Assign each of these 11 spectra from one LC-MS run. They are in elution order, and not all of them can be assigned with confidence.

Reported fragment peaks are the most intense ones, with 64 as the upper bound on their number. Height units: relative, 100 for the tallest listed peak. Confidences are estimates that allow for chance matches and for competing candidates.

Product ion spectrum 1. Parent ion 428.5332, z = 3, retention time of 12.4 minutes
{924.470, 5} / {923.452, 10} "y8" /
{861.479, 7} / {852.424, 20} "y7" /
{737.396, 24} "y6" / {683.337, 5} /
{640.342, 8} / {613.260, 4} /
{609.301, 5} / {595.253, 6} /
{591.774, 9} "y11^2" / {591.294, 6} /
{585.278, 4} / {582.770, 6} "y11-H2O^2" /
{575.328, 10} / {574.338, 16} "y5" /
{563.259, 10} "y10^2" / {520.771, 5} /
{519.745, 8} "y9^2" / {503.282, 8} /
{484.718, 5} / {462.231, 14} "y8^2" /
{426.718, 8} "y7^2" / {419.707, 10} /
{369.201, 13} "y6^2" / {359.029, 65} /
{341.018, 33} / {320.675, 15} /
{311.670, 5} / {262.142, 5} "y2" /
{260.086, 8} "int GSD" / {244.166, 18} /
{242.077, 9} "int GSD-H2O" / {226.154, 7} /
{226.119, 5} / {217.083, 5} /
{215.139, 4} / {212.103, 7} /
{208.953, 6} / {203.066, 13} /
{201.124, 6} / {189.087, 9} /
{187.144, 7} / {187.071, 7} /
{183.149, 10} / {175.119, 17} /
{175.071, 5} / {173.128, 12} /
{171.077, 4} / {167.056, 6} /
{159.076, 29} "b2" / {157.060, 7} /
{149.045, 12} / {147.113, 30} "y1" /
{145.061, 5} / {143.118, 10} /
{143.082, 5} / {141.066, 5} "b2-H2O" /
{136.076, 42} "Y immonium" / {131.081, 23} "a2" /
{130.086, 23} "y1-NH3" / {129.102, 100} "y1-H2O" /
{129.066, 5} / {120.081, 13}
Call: TGSDADYGRVDK
How sure: 99%
Runners-up: n/a

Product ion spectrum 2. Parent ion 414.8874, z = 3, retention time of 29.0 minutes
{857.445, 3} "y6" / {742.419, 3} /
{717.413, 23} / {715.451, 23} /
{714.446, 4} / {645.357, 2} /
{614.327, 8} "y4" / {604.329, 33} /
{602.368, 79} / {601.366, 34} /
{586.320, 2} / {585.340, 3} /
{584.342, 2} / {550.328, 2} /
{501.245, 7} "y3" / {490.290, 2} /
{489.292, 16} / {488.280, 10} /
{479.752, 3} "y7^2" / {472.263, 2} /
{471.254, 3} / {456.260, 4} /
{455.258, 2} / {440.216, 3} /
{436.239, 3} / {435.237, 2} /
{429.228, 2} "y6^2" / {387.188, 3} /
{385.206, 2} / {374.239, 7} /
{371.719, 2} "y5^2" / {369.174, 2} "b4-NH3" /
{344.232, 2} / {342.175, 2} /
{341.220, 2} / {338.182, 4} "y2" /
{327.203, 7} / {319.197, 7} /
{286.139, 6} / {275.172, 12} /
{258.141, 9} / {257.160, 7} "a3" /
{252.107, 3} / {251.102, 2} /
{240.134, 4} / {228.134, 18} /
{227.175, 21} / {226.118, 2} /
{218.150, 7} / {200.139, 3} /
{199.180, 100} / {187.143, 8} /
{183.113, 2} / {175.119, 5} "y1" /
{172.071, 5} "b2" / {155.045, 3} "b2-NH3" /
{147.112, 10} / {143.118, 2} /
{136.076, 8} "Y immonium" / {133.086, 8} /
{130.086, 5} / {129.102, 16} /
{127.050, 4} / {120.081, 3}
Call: GNLTDKLYYR
How sure: 90%
Runners-up: n/a

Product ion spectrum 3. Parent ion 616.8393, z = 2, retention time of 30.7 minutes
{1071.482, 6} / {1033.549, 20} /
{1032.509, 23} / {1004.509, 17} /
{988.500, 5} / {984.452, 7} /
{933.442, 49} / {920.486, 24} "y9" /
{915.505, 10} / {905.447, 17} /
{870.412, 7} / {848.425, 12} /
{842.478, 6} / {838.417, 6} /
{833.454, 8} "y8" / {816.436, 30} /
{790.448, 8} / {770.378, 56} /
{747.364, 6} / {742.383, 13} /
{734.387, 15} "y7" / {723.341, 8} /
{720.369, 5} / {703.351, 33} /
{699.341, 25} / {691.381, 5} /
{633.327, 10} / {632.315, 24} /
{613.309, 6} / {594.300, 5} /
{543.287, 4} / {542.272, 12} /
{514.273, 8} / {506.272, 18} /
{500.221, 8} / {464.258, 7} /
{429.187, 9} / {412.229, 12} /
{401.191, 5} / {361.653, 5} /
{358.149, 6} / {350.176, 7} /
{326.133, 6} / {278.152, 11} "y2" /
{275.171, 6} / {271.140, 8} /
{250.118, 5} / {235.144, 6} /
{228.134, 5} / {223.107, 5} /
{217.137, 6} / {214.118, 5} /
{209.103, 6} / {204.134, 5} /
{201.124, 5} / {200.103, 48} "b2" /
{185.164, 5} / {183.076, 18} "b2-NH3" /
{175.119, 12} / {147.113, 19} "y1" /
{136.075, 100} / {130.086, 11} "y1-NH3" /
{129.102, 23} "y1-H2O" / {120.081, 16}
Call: AQISVTANAVMK
How sure: 99%
Runners-up: n/a

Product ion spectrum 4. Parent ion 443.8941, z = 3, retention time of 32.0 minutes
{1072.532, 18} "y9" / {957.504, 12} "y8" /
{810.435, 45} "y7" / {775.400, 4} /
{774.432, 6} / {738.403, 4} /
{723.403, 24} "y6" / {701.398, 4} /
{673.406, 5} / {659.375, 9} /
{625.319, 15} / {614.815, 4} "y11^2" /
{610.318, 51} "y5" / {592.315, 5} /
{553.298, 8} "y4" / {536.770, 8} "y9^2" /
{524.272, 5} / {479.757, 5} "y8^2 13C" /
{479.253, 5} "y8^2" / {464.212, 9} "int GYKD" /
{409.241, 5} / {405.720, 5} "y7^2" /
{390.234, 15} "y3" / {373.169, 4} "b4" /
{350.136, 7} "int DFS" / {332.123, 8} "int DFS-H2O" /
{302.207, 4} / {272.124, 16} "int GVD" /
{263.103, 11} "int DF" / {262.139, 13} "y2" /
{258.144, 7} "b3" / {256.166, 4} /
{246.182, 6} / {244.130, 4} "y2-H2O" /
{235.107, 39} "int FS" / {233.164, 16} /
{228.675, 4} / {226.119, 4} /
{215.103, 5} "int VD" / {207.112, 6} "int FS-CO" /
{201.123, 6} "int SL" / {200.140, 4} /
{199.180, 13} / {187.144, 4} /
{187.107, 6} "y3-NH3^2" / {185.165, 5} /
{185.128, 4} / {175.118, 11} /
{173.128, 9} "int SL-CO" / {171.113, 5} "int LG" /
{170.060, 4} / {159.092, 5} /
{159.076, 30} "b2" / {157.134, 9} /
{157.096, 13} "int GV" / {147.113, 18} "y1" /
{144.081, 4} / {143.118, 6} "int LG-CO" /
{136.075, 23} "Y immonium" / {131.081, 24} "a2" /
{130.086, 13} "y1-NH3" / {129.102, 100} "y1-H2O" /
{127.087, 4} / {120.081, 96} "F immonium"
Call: TGVDFSLGYKDK
How sure: 99%
Runners-up: n/a

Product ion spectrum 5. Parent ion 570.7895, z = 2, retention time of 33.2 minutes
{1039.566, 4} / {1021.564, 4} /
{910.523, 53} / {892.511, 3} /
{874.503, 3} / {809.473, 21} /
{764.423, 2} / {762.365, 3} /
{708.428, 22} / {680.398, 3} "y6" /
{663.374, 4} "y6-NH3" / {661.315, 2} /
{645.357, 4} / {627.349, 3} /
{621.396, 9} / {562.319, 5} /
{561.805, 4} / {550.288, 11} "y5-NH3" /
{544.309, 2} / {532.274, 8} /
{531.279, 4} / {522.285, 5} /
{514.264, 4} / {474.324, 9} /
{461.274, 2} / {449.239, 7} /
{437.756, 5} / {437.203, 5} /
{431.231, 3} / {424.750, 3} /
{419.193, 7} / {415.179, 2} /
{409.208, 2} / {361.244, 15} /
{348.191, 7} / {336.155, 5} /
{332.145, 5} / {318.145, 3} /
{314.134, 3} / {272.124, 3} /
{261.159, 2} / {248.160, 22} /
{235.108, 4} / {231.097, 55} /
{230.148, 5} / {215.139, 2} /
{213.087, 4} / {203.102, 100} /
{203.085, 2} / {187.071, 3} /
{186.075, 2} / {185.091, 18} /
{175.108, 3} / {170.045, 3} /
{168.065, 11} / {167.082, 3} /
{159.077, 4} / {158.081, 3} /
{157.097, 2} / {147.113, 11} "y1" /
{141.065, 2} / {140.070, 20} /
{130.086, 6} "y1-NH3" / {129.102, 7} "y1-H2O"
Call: NGSAMLFVSSK
How sure: 60%
Runners-up: ETDNRYLTK as its M+1 isotope (prob. 5%); other (prob. 35%)

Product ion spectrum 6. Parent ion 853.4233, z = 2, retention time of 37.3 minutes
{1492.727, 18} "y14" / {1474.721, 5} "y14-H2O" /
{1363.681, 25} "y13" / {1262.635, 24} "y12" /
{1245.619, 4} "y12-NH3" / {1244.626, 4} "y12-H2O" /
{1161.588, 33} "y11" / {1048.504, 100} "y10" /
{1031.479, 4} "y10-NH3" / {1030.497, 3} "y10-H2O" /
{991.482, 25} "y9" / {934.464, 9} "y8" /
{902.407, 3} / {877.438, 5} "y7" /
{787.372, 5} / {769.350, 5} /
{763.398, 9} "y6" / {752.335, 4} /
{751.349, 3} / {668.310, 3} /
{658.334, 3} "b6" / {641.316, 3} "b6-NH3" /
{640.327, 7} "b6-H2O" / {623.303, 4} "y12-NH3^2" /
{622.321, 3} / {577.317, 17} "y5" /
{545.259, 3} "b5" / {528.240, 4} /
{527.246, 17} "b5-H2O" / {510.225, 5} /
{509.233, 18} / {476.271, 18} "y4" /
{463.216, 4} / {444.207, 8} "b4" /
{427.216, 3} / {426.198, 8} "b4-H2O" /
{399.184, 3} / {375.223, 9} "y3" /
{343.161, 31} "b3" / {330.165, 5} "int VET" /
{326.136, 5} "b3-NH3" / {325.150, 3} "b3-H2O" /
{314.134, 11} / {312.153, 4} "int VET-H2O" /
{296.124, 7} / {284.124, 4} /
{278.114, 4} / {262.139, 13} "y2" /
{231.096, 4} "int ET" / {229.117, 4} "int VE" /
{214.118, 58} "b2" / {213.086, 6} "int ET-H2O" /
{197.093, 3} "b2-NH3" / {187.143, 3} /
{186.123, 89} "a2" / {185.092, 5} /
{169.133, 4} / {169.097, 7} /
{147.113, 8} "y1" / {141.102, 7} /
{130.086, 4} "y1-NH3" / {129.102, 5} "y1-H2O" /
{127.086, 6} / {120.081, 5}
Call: NVETTLGGGNWTTLDK
How sure: 99%
Runners-up: n/a

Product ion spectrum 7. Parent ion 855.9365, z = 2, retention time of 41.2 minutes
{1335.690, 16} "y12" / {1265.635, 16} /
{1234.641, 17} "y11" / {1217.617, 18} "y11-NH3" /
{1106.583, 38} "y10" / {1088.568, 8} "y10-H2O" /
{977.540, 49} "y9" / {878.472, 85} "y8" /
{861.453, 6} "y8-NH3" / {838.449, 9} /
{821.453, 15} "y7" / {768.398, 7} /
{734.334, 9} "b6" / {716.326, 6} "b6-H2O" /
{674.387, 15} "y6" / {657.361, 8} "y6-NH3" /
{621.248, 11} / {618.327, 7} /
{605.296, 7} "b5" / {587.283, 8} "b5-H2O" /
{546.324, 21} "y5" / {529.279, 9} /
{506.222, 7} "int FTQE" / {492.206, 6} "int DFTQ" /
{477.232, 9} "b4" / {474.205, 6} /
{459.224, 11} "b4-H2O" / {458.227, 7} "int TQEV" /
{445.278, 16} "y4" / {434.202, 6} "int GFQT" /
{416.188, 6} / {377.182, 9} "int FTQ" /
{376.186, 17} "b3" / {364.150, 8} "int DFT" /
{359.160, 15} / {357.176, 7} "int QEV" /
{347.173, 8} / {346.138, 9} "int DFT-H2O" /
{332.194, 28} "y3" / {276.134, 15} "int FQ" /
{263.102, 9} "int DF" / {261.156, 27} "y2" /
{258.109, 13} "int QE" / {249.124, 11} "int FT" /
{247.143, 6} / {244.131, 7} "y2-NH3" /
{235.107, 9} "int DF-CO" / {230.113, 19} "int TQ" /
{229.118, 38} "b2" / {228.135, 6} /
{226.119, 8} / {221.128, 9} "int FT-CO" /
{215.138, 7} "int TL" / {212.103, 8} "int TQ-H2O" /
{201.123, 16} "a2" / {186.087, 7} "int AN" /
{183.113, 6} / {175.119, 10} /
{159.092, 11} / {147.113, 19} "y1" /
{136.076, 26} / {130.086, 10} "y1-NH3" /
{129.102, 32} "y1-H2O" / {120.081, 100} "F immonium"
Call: IDFTQEVGFQTLANK
How sure: 99%
Runners-up: n/a

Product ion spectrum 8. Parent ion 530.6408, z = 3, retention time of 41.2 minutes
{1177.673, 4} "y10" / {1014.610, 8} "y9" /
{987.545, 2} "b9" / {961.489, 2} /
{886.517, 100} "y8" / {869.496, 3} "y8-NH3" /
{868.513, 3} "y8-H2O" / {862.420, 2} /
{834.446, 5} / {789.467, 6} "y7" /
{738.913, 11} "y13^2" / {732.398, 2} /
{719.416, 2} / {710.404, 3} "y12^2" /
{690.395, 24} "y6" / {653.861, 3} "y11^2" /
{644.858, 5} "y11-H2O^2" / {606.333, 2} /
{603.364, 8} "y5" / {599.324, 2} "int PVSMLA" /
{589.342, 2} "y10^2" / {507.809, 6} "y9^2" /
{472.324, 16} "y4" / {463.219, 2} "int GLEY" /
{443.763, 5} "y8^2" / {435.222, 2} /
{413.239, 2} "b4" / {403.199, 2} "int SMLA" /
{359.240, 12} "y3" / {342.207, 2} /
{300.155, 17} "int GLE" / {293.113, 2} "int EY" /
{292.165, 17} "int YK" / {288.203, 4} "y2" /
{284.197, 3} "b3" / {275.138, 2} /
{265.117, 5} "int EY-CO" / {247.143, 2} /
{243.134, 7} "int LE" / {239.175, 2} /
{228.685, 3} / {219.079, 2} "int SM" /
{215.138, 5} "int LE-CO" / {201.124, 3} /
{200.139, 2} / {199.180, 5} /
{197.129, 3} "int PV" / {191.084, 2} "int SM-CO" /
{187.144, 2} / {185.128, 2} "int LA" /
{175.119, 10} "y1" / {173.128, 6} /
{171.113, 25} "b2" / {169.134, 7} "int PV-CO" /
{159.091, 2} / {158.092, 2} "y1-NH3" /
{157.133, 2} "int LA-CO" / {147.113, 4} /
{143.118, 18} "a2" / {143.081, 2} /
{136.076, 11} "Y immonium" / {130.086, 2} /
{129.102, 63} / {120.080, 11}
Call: LGLEYKPVSMLALR
How sure: 99%
Runners-up: n/a

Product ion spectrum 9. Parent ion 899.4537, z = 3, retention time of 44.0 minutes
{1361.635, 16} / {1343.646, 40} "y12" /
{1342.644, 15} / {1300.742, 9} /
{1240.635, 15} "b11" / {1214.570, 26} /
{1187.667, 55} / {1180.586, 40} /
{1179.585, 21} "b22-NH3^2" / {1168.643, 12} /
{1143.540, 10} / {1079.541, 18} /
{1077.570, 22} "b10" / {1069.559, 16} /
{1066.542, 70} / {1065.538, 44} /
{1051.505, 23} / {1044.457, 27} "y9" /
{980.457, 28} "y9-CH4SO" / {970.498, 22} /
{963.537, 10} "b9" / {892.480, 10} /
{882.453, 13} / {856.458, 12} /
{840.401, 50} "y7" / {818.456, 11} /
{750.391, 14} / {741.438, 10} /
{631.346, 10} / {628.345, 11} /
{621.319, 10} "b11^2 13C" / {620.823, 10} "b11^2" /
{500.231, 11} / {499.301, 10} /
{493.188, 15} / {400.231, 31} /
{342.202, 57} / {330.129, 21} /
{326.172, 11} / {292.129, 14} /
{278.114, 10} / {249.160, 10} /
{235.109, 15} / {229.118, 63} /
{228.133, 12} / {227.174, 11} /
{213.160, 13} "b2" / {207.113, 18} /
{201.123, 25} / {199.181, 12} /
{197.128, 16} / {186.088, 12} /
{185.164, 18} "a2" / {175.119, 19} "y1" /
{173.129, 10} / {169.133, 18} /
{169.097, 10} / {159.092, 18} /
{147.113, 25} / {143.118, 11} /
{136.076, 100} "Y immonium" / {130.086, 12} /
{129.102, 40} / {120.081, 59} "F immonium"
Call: IVSLHENVANYISLVGM(+15.99)PSYGNFR
How sure: 90%
Runners-up: n/a

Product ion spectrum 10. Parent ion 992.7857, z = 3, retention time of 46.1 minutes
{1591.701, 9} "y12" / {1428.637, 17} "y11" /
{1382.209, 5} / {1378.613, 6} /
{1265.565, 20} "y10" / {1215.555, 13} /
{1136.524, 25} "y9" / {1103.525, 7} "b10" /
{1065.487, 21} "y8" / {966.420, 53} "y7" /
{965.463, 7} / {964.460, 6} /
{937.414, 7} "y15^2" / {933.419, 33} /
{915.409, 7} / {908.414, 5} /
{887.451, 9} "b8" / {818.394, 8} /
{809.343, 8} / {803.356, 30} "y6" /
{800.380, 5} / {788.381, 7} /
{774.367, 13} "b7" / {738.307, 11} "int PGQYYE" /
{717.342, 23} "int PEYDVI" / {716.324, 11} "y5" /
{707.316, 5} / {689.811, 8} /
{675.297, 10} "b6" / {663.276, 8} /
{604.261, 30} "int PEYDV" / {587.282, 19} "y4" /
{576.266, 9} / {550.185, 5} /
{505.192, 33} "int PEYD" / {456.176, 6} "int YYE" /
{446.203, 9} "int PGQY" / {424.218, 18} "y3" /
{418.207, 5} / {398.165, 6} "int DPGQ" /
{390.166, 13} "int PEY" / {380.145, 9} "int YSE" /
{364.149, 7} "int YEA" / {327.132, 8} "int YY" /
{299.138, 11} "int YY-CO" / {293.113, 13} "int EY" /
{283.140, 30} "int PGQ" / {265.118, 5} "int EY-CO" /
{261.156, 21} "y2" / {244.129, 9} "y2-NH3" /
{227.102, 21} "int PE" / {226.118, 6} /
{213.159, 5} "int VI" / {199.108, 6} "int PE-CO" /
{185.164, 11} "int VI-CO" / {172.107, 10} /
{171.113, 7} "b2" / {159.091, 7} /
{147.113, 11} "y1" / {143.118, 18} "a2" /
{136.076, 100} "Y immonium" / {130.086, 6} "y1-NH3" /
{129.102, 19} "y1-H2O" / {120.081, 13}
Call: AVPEYDVITDPGQYYEAVYSEYYNK
How sure: 99%
Runners-up: n/a

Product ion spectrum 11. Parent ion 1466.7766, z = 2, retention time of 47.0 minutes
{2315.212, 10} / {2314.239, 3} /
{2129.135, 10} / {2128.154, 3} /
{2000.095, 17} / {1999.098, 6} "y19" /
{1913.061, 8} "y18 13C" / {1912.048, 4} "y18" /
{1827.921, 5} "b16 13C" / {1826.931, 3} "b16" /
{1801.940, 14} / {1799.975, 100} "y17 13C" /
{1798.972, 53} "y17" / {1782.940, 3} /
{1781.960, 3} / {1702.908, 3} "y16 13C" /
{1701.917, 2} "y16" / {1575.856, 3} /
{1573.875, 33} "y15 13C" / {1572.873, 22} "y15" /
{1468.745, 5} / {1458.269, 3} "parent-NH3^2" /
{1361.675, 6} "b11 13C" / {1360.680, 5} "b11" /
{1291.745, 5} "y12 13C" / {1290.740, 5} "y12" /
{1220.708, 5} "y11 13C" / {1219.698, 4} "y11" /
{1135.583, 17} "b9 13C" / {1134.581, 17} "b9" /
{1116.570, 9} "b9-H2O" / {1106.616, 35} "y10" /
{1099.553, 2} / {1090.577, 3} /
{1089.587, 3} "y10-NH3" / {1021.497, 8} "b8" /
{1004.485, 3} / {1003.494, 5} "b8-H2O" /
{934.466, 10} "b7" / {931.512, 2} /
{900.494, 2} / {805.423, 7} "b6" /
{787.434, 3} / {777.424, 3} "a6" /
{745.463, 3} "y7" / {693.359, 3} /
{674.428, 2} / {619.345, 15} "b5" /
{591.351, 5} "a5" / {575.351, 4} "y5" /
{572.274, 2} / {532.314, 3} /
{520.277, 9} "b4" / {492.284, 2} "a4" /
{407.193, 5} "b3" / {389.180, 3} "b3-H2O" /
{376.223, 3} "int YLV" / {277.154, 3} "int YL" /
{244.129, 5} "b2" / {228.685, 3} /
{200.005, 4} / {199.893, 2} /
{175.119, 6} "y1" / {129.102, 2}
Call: DKYLVWESLPEPGQAIPTYAVTSVLR
How sure: 99%
Runners-up: n/a

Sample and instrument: The peptides come from proteins digested with trypsin. MS2 spectra: HCD, acquired on Q Exactive HF.